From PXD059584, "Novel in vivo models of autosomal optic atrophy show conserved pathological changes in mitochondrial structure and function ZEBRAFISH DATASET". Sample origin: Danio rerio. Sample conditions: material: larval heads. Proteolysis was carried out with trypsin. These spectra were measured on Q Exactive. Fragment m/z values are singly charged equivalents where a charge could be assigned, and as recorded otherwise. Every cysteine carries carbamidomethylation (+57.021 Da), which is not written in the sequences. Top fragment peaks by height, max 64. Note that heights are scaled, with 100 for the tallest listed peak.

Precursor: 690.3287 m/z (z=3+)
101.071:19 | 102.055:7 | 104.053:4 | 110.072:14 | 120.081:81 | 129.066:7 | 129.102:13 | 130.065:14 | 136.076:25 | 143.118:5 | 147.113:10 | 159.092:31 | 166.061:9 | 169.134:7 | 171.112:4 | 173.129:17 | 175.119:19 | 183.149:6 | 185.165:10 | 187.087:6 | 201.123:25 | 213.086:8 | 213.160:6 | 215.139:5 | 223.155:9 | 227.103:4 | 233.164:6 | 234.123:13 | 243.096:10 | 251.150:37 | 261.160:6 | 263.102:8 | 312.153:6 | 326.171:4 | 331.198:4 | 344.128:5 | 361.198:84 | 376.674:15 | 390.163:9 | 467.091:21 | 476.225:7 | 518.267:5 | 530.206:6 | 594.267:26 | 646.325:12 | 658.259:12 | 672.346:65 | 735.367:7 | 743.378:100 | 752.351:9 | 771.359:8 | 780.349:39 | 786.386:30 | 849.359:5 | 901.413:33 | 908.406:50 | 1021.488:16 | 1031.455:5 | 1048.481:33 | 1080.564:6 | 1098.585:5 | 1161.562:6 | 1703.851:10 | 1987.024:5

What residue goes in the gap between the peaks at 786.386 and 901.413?
The gap is 115.027, which matches aspartate (D), residue mass 115.027.

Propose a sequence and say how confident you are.
LHPDMWQIFDNPVDWR (99%)

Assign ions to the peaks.
Q immonium (101.071); M immonium (104.053); H immonium (110.072); F immonium (120.081); W immonium (159.092); y1 (175.119); int PD (213.086); a2 (223.155); int IF-CO (233.164); b2 (251.150); int IF (261.160); int FD (263.102); int PVD (312.153); int PDM (344.128); y2 (361.198); y3 (476.225); int PDMW (530.206); b5 (594.267); int PDMWQ (658.259); y5 (672.346); a6 (752.351); b6 (780.349); y6 (786.386); y7 (901.413); b7 (908.406); b8 (1021.488); y8-NH3 (1031.455); y8 (1048.481); y9 (1161.562)

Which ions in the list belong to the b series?
b2, b5, b6, b7 and b8.

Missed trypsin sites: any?
None present.

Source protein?
procollagen-lysine 5-dioxygenase (plod3, A3KNH4), residues 517 to 532.

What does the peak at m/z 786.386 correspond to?
The ion y6 accounts for m/z 786.386: the last 6 residues (NPVDWR), charge 1+.